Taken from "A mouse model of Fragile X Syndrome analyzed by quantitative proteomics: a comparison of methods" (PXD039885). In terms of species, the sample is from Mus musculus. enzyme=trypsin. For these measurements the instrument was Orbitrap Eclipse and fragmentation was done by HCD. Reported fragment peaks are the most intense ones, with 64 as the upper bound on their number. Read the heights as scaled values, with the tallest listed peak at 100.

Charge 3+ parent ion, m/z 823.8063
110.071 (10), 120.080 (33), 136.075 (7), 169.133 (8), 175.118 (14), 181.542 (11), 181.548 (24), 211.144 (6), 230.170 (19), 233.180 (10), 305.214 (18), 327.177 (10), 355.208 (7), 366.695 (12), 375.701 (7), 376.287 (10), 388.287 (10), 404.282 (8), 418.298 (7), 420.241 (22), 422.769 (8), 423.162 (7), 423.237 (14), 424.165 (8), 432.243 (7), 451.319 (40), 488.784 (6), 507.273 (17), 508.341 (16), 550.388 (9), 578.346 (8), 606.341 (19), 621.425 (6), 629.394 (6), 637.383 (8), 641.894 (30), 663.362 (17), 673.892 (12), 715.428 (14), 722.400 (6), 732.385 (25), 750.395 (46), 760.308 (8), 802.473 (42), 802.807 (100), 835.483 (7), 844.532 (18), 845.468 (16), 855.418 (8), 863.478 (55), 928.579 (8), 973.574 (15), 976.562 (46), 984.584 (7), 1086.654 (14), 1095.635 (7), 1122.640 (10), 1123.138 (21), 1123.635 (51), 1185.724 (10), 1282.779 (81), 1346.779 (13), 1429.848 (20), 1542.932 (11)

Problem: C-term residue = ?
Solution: Arginine (R).

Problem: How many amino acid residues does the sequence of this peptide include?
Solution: It has 17 residues.

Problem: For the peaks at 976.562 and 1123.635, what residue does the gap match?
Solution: The separation is 147.073, consistent with phenylalanine (F) at residue mass 147.068.

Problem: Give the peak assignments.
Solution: y1 at 175.118; y9 at 1346.779; y9^2 at 673.892; b1 at 420.241; b2 at 507.273; b3 at 606.341; b4 at 663.362; b5 at 750.395; b6 at 863.478; b7 at 976.562; b8 at 1123.635; y3-CH4SO at 355.208; y5-CH4SO at 844.532; y6-CH4SO at 973.574; y7-CH4SO at 1086.654; y8-CH4SO at 1185.724; y9-CH4SO at 1282.779; y9-CH4SO^2 at 641.894; y10-CH4SO at 1429.848; y11-CH4SO at 1542.932; b5-H2O at 732.385; b6-H2O at 845.468; a3 at 578.346; a5 at 722.400; a6 at 835.483; a8 at 1095.635; precursor-CH4SO^3 at 802.473; PVIEGK[TMTpro] internal at 928.579; imm F at 120.080; intact tag at 305.214; precursor-CH4SO^3 iso1 at 802.807

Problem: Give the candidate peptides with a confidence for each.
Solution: [TMTpro]-DSVGSLLFPVIEGK[TMTpro]PM[Oxidation]R (confidence 0.99)

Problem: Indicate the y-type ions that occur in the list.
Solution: y1 and y9.